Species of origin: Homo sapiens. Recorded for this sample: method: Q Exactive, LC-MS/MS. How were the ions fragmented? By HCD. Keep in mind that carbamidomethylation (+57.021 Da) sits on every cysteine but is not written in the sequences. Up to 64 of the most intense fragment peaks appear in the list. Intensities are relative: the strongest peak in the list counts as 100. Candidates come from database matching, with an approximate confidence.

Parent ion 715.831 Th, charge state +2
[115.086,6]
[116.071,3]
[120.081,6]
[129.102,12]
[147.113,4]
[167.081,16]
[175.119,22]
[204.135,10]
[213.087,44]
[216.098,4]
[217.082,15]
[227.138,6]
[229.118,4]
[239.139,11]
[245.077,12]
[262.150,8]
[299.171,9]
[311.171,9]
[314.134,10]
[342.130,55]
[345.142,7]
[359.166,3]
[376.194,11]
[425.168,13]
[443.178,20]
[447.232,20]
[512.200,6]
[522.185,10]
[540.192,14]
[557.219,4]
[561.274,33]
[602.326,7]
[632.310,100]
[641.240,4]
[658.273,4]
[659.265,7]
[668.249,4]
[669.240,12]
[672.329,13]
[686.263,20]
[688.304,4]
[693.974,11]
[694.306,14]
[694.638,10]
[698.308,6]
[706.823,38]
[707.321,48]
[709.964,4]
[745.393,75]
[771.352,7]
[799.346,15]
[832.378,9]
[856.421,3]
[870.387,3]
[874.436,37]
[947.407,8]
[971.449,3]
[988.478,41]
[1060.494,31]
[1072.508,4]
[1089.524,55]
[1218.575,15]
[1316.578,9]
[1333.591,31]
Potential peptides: {"PN[+0.9840]ETNEIANANSR": "confident"}
Modified residues: deamidation on N2
Chemical formula: C56H91N19O25
Monoisotopic mass: 1429.6433 Da
Intensity explained: 78%
Species: Homo sapiens
Observed mass: 1429.647 Da
Peak assignments: [(175.12, "y1+"), (213.09, "b2+"), (216.10, "int. TN"), (217.08, "int. N[+0.9840]E-CO"), (245.08, "int. N[+0.9840]E"), (262.15, "y2+"), (299.17, "int. IAN"), (314.13, "a3+"), (342.13, "b3+"), (345.14, "int. ETN"), (359.17, "y3-NH3+"), (376.19, "y3+"), (425.17, "b4-H2O+"), (443.18, "b4+"), (447.23, "y4+"), (540.19, "b5-NH3+"), (557.22, "b5+"), (561.27, "y5+"), (632.31, "y6+"), (668.25, "b6-H2O+"), (669.24, "b6-NH3+"), (686.26, "b6+"), (706.82, "prec-H2O++"), (707.32, "prec-NH3++"), (745.39, "y7+"), (771.35, "a7+"), (799.35, "b7+"), (856.42, "y8-H2O+"), (870.39, "b8+"), (874.44, "y8+"), (971.45, "y9-NH3+"), (988.48, "y9+"), (1072.51, "y10-NH3+"), (1089.52, "y10+"), (1218.58, "y11+"), (1316.58, "y12-NH3+"), (1333.59, "y12+")]